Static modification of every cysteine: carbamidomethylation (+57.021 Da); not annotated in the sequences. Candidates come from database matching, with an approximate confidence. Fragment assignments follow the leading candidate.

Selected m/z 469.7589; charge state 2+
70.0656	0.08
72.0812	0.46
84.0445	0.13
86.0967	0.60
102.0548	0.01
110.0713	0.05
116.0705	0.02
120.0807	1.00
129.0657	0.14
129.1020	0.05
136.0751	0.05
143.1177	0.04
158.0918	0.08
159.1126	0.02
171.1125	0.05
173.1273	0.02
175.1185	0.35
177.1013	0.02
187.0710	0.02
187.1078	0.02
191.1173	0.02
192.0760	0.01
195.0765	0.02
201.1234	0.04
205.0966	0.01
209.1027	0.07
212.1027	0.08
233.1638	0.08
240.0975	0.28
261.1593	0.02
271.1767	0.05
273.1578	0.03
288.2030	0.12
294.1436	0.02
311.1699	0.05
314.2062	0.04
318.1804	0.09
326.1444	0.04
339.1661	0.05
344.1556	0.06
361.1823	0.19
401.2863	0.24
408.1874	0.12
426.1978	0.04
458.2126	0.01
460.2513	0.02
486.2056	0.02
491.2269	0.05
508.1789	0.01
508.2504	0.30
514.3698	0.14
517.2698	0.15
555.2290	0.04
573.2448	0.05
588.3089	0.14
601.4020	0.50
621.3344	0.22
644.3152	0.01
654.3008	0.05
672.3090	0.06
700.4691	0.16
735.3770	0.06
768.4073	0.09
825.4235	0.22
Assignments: y1+ = 175.1185, y3+ = 361.1823, y4+ = 508.2504, y5+ = 621.3344, y5++ = 311.1699, y6+ = 768.4073, y7+ = 825.4235, b2+ = 171.1125, b3+ = 318.1804, y1-NH3+ = 158.0918, y3-NH3+ = 344.1556, y4-NH3+ = 491.2269, a2+ = 143.1177, GF-CO internal = 177.1013, GE internal = 187.0710, GF internal = 205.0966, FL-CO internal = 233.1638, FL internal = 261.1593, Imm-E-H2O = 84.0445, Imm-L/I = 86.0967, Imm-E = 102.0548, Imm-F = 120.0807
Sequences that fit:
1. LGFLFGER (prob. 99%)
Formula: C45H67N11O11 | Matched intensity: 50% | Backbone bonds with an ion: 6 of 7 | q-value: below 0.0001

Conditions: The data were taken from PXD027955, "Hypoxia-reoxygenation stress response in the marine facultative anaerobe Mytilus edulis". Organism(s): Mytilus edulis. Recorded for this sample: material: digestive gland mitochondria; extract: phosphoprotein enrichment; treatment: normoxic control. Proteolysis: trypsin. Measurements were performed with Q Exactive as the instrument.